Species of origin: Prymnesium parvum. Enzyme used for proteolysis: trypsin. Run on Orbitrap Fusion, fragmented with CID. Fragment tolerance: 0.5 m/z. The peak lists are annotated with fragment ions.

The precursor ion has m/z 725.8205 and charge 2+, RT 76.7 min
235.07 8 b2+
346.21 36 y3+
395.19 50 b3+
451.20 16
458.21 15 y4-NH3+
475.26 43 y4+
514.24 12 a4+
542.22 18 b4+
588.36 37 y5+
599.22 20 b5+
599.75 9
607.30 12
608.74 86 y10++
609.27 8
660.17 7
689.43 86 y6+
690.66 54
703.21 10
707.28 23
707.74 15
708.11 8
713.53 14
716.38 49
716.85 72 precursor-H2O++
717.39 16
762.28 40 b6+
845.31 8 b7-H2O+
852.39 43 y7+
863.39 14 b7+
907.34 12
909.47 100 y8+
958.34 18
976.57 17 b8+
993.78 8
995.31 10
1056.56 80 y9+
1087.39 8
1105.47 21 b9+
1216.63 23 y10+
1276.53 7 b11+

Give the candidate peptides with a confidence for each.
1) YAC[Carbamidomethyl]FGYTIEGNR (confident)